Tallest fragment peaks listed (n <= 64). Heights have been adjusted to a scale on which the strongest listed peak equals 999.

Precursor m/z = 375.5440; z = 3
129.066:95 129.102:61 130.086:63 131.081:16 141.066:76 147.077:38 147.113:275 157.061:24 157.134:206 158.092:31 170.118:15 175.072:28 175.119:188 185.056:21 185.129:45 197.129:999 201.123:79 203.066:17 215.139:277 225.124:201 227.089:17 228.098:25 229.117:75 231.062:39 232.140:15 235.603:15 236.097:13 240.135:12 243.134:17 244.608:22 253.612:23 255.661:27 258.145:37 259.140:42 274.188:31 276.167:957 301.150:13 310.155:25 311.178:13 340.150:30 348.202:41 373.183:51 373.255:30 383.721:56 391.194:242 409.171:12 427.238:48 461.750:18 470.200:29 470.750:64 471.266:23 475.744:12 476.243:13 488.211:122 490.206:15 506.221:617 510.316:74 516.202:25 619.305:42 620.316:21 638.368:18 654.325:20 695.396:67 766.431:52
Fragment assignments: 175.12 [y1+ +R] | 274.19 [y2+ +V] | 373.26 [y3+ +V] | 510.32 [y4+ +H] | 255.66 [y4++] | 638.37 [y5+ +Q] | 695.40 [y6+ +G] | 348.20 [y6++] | 766.43 [y7+ +A] | 383.72 [y7++] | 427.24 [y8++ +S] | 470.75 [y9++ +S] | 185.13 [b2+ +AL] | 158.09 [y1-NH3+] | 311.18 [y5-NH3++] | 461.75 [y9-H2O++] | 157.13 [a2+]
Assignment: ALSSAGQHVVR
Match probability: 99%
Monoisotopic mass: 1123.6098 Da
Error: +0.3 ppm
Stretches of unproven order: A1-L2

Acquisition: Sample conditions: strain: H9c2. Protein cleavage by trypsin. MS/MS fragmentation: HCD.